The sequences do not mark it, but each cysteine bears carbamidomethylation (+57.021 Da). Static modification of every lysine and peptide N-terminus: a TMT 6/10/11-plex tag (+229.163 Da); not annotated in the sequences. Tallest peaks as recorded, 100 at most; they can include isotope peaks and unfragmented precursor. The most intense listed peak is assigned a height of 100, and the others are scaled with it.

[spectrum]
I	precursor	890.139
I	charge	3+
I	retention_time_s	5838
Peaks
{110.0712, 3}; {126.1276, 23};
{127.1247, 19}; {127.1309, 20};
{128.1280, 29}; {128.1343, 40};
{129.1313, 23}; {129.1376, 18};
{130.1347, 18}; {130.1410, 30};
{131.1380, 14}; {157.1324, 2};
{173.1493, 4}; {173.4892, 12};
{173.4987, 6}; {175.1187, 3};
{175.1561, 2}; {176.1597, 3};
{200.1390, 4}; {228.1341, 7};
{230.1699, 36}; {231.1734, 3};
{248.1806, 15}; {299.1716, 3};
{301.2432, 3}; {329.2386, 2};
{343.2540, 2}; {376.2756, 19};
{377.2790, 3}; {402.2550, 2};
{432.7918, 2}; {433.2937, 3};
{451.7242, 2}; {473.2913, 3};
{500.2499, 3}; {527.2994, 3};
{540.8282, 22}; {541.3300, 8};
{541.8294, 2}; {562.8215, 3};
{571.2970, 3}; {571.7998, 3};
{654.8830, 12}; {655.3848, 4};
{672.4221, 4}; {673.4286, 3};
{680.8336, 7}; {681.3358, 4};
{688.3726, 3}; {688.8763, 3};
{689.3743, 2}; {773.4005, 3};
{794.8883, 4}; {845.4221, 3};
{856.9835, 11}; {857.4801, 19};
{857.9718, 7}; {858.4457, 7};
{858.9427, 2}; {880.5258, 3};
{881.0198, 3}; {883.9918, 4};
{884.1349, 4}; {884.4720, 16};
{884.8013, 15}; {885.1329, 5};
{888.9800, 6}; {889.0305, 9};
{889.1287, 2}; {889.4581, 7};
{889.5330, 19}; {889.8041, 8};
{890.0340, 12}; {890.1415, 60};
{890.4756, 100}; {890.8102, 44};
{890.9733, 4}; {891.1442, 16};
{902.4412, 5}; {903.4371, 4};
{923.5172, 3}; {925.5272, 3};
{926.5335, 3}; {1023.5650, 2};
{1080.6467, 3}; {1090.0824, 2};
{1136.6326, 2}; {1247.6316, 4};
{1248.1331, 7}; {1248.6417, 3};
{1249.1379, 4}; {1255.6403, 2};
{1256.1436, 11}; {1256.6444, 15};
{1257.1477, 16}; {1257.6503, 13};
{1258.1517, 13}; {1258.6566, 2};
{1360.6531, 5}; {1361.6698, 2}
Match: EREEEPVFDLDSEMKK (99%)
Calculated mass: 2667.4034 Da
Share of listed intensity explained: 66%
Backbone bonds with an ion: 7 of 15
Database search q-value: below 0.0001
Measured neutral mass: 2667.395 Da
Order not fixed by the main ion series: E1-E4, V7-D9, L10-D11, S12-E13, M14-K15
Ion assignments: 126.1276 reporter; 127.1247 reporter; 127.1309 reporter; 128.1280 reporter; 128.1343 reporter; 129.1313 reporter; 129.1376 reporter; 130.1347 reporter; 130.1410 reporter; 131.1380 reporter; 230.1699 intact tag; 231.1734 intact tag 13C; 376.2756 y1; 377.2790 y1 13C; 432.7918 y3^2+; 451.7242 b5^2+; 500.2499 b6^2+; 540.8282 y5^2+; 541.3300 y5^2+ 13C; 541.8294 y5^2+ 13C2; 654.8830 y7^2+; 655.3848 y7^2+ 13C; 680.8336 b9^2+; 681.3358 b9^2+ 13C; 773.4005 b4; 794.8883 b11^2+; 883.9918 y11^2+; 884.1349 parent-18^3+; 884.4720 parent-17^3+; 884.8013 parent-17^3+ 13C; 885.1329 parent-17^3+ 13C2; 890.1415 parent^3+; 890.4756 parent^3+ 13C; 890.8102 parent^3+ 13C2; 891.1442 parent^3+ 13C3; 902.4412 b5; 903.4371 b5 13C; 1080.6467 y5; 1360.6531 b9

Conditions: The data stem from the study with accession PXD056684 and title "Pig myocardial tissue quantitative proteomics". The sample was obtained from Sus scrofa domesticus. Conditions of this sample: strain: Large White; material: myocardial tissue. The peptides come from proteins digested with trypsin. MS2 spectra: HCD, acquired on Orbitrap Fusion.